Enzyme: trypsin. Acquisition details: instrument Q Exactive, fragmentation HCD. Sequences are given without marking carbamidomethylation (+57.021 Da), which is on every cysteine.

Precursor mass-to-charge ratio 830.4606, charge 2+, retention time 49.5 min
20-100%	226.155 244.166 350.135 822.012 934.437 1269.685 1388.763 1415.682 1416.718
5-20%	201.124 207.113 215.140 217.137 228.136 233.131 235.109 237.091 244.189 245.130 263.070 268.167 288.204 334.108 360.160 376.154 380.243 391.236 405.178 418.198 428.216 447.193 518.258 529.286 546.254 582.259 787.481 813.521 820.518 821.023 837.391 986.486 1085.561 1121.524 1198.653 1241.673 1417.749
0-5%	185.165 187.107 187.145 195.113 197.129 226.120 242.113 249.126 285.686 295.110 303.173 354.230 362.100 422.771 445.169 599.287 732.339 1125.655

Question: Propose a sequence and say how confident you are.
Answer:
  LTGTDNIRDVIAFPK: 99%

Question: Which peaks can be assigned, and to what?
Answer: y2 at 244.166, y3 at 391.236, y12 at 1388.763, b2 at 215.140, b9 at 986.486, b10 at 1085.561, b11 at 1198.653, b12 at 1269.685, y2-H2O at 226.155, b2-H2O at 197.129, a2 at 187.145

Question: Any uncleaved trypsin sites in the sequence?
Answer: The peptide has 1, after R8.

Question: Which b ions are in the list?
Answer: b2, b9, b10, b11 and b12.

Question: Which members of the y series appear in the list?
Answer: y2, y3 and y12.

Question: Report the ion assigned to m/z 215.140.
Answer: The identity of the m/z 215.140 peak is b2: the first 2 residues (LT), charge 1+.